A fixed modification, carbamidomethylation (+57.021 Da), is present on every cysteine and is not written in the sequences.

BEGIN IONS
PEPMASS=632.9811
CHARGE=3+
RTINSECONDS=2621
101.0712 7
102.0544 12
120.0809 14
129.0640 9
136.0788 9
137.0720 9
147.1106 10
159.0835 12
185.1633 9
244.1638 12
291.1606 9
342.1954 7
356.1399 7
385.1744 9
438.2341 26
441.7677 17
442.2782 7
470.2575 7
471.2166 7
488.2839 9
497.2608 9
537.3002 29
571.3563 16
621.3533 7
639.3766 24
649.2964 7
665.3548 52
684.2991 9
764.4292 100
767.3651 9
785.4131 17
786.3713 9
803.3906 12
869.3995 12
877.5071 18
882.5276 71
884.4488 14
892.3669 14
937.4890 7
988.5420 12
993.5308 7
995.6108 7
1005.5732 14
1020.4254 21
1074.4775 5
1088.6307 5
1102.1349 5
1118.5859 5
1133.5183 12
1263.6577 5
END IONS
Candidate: NIDQYEEQIVQVFGSK
Confidence in the match: firm
Runners-up: n/a
Mods: none; Elemental formula: C84H129N21O29; Error: -2.7 ppm; Cleavages seen: 10 of 15; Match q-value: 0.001; Source protein: Nicastrin (A0A1Z5L2J9); Measured neutral mass: 1895.921 Da
Identified fragments: 147.1106 [y(1)]; 291.1606 [y(3)]; 438.2341 [y(4)]; 537.3002 [y(5)]; 665.3548 [y(6)]; 764.4292 [y(7)]; 877.5071 [y(8)]; 1005.5732 [y(9)]; 1263.6577 [y(11)]; 471.2166 [b(4)]; 892.3669 [b(7)]; 1020.4254 [b(8)]; 1133.5183 [b(9)]; 988.5420 [y(9)-17]; 470.2575 [int EQIV]; 101.0712 [imm Q]; 102.0544 [imm E]; 120.0809 [imm F]

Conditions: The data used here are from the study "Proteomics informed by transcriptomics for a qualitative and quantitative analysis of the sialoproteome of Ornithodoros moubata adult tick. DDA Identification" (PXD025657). The sample was prepared from Ornithodoros moubata. Conditions of this sample: material: saliva; time: adult. The digestion used trypsin. What were the spectra measured on? TripleTOF 6600.